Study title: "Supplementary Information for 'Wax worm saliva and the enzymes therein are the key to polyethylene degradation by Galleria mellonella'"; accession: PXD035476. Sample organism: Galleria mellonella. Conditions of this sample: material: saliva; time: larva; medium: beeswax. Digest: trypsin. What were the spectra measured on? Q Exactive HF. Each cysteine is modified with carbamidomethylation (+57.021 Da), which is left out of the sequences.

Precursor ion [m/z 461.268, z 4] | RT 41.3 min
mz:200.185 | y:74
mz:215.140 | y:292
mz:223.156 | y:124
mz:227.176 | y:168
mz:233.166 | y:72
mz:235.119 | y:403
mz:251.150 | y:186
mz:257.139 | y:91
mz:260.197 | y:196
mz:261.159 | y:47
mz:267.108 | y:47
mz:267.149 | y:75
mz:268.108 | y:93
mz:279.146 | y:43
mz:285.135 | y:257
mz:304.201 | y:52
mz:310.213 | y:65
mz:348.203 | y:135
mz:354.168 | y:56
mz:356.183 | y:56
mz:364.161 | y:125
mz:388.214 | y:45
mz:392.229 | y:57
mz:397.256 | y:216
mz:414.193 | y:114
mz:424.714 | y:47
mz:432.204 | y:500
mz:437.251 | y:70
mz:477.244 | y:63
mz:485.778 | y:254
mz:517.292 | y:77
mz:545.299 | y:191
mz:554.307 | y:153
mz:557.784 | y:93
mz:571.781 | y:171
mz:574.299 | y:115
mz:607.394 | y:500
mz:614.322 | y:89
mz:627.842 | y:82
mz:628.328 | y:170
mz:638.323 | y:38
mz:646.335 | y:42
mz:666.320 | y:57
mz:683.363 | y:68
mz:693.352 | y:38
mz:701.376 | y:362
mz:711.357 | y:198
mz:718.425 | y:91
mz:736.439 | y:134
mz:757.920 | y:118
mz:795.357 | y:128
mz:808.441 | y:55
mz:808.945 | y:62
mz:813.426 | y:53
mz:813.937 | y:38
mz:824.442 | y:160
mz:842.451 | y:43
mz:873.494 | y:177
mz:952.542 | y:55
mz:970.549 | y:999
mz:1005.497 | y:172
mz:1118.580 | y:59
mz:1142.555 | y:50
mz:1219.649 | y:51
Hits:
1. LLTLFFHPHEPIHIK, 0.99
Modified residues: none
Chemical formula: C91H136N22O19
Monoisotopic mass: 1841.0352 Da
Explained intensity: 75%
Measured neutral mass: 1841.043 Da
Marked peaks:
260.197,y2
397.256,y3
607.394,y5
304.201,y5++
736.439,y6
873.494,y7
437.251,y7++
970.549,y8
485.778,y8++
554.307,y9++
627.842,y10++
701.376,y11++
757.920,y12++
808.441,y13++
227.176,b2
718.425,y6-H2O
952.542,y8-H2O
545.299,y9-H2O++
310.213,b3-H2O
215.140,int. LT
223.156,int. IH-CO
233.166,int. LF-CO
235.119,int. HP
251.150,int. IH
257.139,int. FH-CO
261.159,int. LF
267.108,int. HE
285.135,int. FH
348.203,int. PIH
364.161,int. PHE
432.204,int. FFH
477.244,int. HEPI
574.299,int. PHEPI
711.357,int. PHEPIH
808.945,y13++ M+1